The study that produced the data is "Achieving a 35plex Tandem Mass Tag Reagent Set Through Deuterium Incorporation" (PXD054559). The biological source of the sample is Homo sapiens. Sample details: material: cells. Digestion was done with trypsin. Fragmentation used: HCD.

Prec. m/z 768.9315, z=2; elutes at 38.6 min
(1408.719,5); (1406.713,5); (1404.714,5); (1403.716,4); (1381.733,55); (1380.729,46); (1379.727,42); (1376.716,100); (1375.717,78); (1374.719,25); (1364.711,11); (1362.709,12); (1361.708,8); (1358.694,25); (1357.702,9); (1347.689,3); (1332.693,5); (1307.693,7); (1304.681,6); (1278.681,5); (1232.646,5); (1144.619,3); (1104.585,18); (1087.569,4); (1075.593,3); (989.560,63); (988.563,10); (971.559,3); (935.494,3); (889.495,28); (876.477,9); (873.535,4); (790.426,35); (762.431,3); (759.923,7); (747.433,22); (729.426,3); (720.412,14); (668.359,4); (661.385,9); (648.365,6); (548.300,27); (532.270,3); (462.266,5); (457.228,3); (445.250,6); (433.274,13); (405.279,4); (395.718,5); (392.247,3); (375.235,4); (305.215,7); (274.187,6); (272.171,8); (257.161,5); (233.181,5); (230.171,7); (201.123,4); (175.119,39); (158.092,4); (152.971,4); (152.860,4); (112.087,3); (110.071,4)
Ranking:
#1 (tmtpro)-QDLEVVSSTVR: 0.99
Formula: C59[13C]7H114N16[15N]2O23
Theoretical neutral mass: 1535.8480 Da
Protein: Integrator complex subunit 1 (INTS1, Q8N201)
Species: Homo sapiens
Fragment annotation: y9 989.56, y1 175.12, b4 790.43, b5 889.50, b2 548.30, y7 747.43, y10 1104.59, b1 433.27, b6 988.56, y8 876.48, b3 661.39, whole tag 305.22, precursor-H2O²⁺ 759.92, y6 648.37, y2 274.19, y2-NH3 257.16, y4 462.27, a1 405.28, y1-NH3 158.09, y10-NH3 1087.57, y3 375.24, b7 1075.59, y9-H2O 971.56, y7-H2O 729.43, b8-H2O 1144.62, imm(R-NH3) 112.09, a4 762.43, y5-NH3 532.27, DLEV internal 457.23